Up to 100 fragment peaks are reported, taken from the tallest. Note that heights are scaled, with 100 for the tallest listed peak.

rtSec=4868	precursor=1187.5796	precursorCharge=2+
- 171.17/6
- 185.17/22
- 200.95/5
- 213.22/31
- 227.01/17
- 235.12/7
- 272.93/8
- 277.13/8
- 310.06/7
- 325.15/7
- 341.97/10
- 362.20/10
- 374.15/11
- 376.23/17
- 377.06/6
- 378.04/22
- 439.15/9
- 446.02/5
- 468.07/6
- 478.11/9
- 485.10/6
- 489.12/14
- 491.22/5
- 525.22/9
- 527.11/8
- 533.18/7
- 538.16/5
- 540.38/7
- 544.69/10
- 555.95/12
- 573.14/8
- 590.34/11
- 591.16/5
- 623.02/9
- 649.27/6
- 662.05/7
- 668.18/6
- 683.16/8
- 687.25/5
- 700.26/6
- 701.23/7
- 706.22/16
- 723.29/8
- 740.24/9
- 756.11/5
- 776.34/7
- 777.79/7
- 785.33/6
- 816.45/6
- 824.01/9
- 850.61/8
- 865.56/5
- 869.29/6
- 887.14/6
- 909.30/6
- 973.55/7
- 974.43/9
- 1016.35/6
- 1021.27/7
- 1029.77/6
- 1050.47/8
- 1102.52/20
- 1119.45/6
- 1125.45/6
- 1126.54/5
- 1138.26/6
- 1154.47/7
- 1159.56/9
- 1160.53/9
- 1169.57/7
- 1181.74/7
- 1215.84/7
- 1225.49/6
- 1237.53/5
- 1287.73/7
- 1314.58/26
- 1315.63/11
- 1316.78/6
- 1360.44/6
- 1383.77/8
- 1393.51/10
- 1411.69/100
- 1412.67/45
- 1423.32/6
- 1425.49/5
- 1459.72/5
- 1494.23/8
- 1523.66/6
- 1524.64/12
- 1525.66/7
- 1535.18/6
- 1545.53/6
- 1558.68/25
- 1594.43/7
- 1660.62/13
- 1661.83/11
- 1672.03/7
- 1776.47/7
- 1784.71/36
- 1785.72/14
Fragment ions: 362.20 (y(3) +SQK) | 525.22 (y(4) +Y) | 785.33 (y(6) +LF) | 973.55 (y(8) +TS) | 1102.52 (y(9) +E) | 1314.58 (y(11) +PD) | 1411.69 (y(12) +P) | 706.22 (y(12)^2) | 1558.68 (y(13) +F) | 1784.71 (y(15) +PE) | 213.22 (b(2) +VL) | 376.23 (b(3) +Y) | 590.34 (b(5) +VD) | 687.25 (b(6) +P) | 816.45 (b(7) +E) | 1383.77 (b(12)-H2O) | 185.17 (a(2)) | 377.06 (b(3) iso1) | 591.16 (b(5) iso1) | 1315.63 (y(11) iso1) | 1412.67 (y(12) iso1) | 1785.72 (y(15) iso1)
Best match: VLYVDPEFPPDETSLFYSQK
Probability: 0.99
PTMs: none
Theoretical neutral mass: 2373.1416 Da
Explained intensity: 42%
Cleavages seen: 12 of 19
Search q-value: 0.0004
Taxon: Homo sapiens
Precursor neutral mass: 2373.145 Da

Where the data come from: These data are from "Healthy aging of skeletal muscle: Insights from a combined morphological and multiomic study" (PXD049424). Sample organism: Homo sapiens. Conditions of this sample: material: skeletal muscle biopsy; clinical group: healthy (no neuromuscular disorder); extract: whole tissue protein lysate, tryptic digest. Peptides were produced with trypsin as the protease. The peptide ions were fragmented by HCD; the mass spectrometer was Orbitrap Fusion Lumos. Fragment masses are of low resolution, good to about 0.5 m/z.